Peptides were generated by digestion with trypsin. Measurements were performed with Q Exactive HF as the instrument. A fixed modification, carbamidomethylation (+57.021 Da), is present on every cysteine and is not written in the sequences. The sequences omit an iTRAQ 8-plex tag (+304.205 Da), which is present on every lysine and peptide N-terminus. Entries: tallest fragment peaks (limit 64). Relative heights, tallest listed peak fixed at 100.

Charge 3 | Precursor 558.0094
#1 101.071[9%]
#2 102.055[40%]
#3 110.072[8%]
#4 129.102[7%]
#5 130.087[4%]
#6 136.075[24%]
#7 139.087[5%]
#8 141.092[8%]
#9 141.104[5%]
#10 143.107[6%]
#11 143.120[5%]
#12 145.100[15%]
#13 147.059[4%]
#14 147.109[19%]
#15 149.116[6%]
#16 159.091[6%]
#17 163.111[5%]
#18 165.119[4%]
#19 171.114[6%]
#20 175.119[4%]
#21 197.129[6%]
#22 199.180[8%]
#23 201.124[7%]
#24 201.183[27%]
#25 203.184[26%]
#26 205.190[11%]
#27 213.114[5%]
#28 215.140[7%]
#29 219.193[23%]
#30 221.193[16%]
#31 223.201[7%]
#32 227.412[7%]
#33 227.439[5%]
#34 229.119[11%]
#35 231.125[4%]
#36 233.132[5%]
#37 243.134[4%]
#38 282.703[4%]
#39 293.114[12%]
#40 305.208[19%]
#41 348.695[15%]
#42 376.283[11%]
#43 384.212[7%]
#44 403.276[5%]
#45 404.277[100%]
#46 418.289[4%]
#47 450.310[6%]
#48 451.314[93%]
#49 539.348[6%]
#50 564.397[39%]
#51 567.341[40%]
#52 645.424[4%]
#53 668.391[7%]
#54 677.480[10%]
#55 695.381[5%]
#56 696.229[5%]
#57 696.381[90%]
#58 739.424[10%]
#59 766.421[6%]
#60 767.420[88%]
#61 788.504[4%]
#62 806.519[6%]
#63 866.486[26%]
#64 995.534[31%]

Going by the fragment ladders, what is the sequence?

From precursor m/z 558.0094 and charge 3+, the neutral mass comes to 1671.006 Da.

The y series is read from the C-terminus and starts from water plus a proton (19.018):
y1 451.314: +432.296 = K(+304.21)
y2 564.397: +113.083 = L/I
y3 677.480: +113.083 = L/I
y4 806.519: +129.039 = E
Interval from the last y ion to the full peptide (MH+): 865.49 = a stretch of undetermined residues

For the b series, read from the N-terminus and start from a proton (1.007):
b1 404.277: +403.270 = V with the terminal +304.21
b2 567.341: +163.064 = Y
b3 696.381: +129.040 = E
b4 767.420: +71.039 = A
b5 866.486: +99.066 = V
b6 995.534: +129.048 = E
Mass difference, last b ion to MH+ minus H2O: 658.47 = a stretch of undetermined residues

The peptide matched here is VYEAVELLK; its mass is calculated as 1671.007 Da. The steps do not tell L from I, so the letters chosen there are not shown by the ladders.

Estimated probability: 99%
Interpreted peaks: 404.28 (b_1) | 451.31 (y_1) | 696.38 (b_3) | 767.42 (b_4) | 102.06 (Imm-E) | 567.34 (b_2) | 564.40 (y_2) | 995.53 (b_6) | 866.49 (b_5) | 136.08 (Imm-Y) | 305.21 (intact tag) | 229.12 (internal-VE) | 376.28 (a_1) | 739.42 (a_4) | 677.48 (y_3) | 668.39 (a_3) | 806.52 (y_4) | 539.35 (a_2) | 243.13 (internal-EL) | 788.50 (y_4-H2O) | 282.70 (y_2(2+))